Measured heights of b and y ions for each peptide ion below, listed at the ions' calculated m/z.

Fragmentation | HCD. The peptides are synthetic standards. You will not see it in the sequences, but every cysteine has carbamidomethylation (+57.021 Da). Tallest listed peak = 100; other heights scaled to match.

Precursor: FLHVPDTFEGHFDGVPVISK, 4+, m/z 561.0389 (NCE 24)
147.113; 2% (y1)
234.145; 7% (y2)
272.179; 100% (y5^2)
347.229; 12% (y3)
350.224; 1% (y7^2)
355.187; 11% (b6^2)
398.219; 13% (b3)
405.711; 11% (b7^2)
446.297; 6% (y4)
477.914; 8% (y13^3)
479.245; 4% (b8^2)
497.287; 25% (b4)
511.596; 4% (y14^3)
533.912; 5% (b14^3)
543.350; 83% (y5)
543.766; 2% (b9^2)
549.801; 3% (y10^2)
578.311; 15% (y11^2)
582.290; 8% (y16^3)
640.807; 3% (b11^2)
642.833; 45% (y12^2)
660.999; 2% (y18^3)
698.693; 3% (y19^3)
699.440; 3% (y7)
709.367; 8% (b6)
714.341; 1% (b12^2)
716.367; 35% (y13^2)
766.891; 12% (y14^2)
771.854; 2% (b13^2)
800.365; 83% (b14^2)
810.414; 14% (b7)
814.467; 3% (y8)
824.404; 3% (y15^2)
849.899; 37% (b15^2)
872.931; 3% (y16^2)
957.483; 2% (b8)
961.535; 2% (y9)

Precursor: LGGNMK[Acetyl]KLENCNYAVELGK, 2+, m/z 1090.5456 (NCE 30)
147.113; 16% (y1)
204.134; 63% (y2)
317.218; 87% (y3)
342.177; 16% (b4)
446.261; 100% (y4)
473.218; 24% (b5)
545.329; 39% (y5)
616.366; 40% (y6)
643.323; 44% (b6)
701.334; 6% (b12^2)
769.388; 6% (y13^2)
771.418; 25% (b7)
779.430; 8% (y7)
782.866; 25% (b13^2)
818.385; 20% (b14^2)
884.502; 50% (b8)
919.961; 6% (y15^2)
932.440; 10% (b16^2)
1013.545; 35% (b9)
1034.004; 9% (y18^2)
1053.503; 15% (y9)
1127.588; 19% (b10)
1167.546; 22% (y10)
1296.589; 39% (y11)
1401.661; 7% (b12)
1409.673; 31% (y12)
1537.768; 26% (y13)
1635.762; 7% (b14)

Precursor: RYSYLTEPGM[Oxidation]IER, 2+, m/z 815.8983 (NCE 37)
175.119; 18% (y1)
417.246; 3% (y3)
570.267; 2% (b4)
683.351; 3% (b5)
718.355; 3% (y6)
784.399; 100% (b6)
913.441; 21% (b7)
1067.516; 3% (b9)

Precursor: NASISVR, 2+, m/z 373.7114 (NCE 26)
175.119; 8% (y1)
186.087; 23% (b2)
237.655; 2% (y4^2)
273.119; 2% (b3)
274.187; 4% (y2)
361.219; 39% (y3)
474.303; 29% (y4)
561.336; 100% (y5)
632.373; 14% (y6)

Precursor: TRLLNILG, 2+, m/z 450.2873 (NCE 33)
189.123; 35% (y2)
258.156; 6% (b2)
299.687; 5% (b5^2)
302.207; 3% (y3)
356.229; 1% (b6^2)
371.240; 6% (b3)
484.324; 15% (b4)
598.367; 100% (b5)
711.451; 21% (b6)

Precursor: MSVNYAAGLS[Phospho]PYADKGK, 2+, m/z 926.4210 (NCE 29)
147.113; 18% (y1)
204.134; 27% (y2)
219.080; 19% (b2)
318.148; 8% (b3)
332.229; 35% (y3)
432.191; 34% (b4)
447.256; 24% (y4)
518.293; 22% (y5)
595.254; 22% (b5)
666.292; 8% (b6)
710.829; 10% (y13^2)
737.329; 15% (b7)
767.851; 15% (y14^2)
778.409; 100% (y7)
817.385; 20% (y15^2)
945.408; 23% (y8)
1115.513; 49% (y10)
1186.550; 46% (y11)
1257.588; 46% (y12)
1420.651; 13% (y13)

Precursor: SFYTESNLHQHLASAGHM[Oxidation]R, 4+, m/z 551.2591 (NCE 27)
235.108; 37% (b2)
373.174; 1% (y7^2)
398.171; 6% (b3)
429.716; 6% (y8^2)
496.581; 3% (y13^3)
498.246; 4% (y9^2)
516.235; 6% (y4)
525.592; 13% (y14^3)
562.275; 1% (y10^2)
562.934; 7% (b15^3)
568.606; 15% (y15^3)
587.272; 4% (y5)
602.288; 72% (y16^3)
630.804; 11% (y11^2)
656.643; 100% (y17^3)
674.304; 13% (y6)
687.346; 3% (y12^2)
744.368; 6% (y13^2)
745.341; 17% (y7)
787.884; 21% (y14^2)
843.897; 6% (b15^2)
852.405; 27% (y15^2)
858.425; 4% (y8)
902.929; 13% (y16^2)

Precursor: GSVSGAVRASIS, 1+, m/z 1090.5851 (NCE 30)
459.220; 21% (b6)
533.304; 11% (y5)
558.288; 11% (b7)
714.389; 74% (b8)
760.431; 15% (y8)
785.426; 14% (b9)
872.458; 26% (b10)
985.543; 100% (b11)

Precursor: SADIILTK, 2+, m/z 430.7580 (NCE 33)
147.113; 29% (y1)
159.076; 9% (b2)
248.160; 100% (y2)
274.103; 72% (b3)
361.245; 78% (y3)
387.187; 77% (b4)
474.329; 54% (y4)
500.271; 24% (b5)